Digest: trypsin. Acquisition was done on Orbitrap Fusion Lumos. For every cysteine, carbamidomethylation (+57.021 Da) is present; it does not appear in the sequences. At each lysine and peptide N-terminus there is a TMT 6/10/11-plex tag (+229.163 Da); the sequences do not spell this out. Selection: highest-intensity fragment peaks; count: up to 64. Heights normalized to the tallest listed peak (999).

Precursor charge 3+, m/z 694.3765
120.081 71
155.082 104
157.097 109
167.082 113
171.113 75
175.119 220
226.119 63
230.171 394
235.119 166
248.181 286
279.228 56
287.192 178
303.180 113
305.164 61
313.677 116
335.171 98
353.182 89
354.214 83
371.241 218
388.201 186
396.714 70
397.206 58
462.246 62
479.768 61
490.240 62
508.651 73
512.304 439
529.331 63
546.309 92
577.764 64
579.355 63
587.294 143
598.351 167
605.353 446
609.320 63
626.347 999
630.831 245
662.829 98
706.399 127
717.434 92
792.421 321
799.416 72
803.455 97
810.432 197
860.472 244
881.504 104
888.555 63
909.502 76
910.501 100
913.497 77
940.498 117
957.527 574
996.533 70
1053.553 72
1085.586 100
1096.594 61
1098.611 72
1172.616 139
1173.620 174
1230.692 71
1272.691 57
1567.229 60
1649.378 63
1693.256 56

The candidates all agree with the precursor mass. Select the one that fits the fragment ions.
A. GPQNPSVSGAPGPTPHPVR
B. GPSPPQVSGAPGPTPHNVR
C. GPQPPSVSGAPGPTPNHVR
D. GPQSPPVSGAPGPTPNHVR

Option A. Matching b and y ions: 17 for A, 2 for B, 4 for C and 3 for D.

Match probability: 99%
Peaks accounted for:
int. PG: 155.082
y1: 175.119
int. PQ: 226.119
whole tag: 230.171
int. PH: 235.119
b1: 287.192
y5^2+: 303.180
int. PGPT: 353.182
y3-NH3: 354.214
y3: 371.241
b3: 512.304
int. PGPTPH: 587.294
a4: 598.351
y5: 605.353
b4-NH3: 609.320
b4: 626.347
y6: 706.399
b6-H2O: 792.421
y7: 803.455
b6: 810.432
y8: 860.472
a7: 881.504
b7: 909.502
y9-NH3: 940.498
y9: 957.527
b8: 996.533
b9: 1053.553
y11: 1085.586
y12: 1172.616
y12 M+1: 1173.620